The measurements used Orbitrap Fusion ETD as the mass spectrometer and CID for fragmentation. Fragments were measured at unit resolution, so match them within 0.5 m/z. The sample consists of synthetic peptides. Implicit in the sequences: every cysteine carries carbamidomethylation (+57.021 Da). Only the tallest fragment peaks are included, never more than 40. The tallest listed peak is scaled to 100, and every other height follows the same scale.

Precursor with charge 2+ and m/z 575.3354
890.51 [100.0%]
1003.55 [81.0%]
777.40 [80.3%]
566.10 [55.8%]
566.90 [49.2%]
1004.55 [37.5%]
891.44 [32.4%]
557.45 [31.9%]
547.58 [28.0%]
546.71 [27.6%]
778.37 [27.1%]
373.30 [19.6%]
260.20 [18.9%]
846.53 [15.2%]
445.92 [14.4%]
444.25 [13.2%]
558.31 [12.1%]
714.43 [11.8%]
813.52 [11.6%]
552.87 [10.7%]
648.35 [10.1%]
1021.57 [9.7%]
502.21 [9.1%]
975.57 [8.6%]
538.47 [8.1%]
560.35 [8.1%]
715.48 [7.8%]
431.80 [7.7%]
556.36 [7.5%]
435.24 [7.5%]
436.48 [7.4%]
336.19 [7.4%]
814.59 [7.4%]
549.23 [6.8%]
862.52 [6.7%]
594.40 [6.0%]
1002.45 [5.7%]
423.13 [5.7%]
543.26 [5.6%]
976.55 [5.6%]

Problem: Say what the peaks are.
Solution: 260.20: y2 +LK; 373.30: y3 +I; 846.53: y8; 1002.45: y9 +R; 648.35: b6; 777.40: b7 +E; 890.51: b8 +I; 445.92: b8(2+); 1003.55: b9 +L; 556.36: y5-NH3; 560.35: b5-NH3; 549.23: a5; 862.52: a8; 975.57: a9; 566.10: p-H2O(2+); 778.37: b7 iso1; 891.44: b8 iso1; 1004.55: b9 iso1

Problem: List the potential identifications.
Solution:
#1 FRSSVAEILK | secure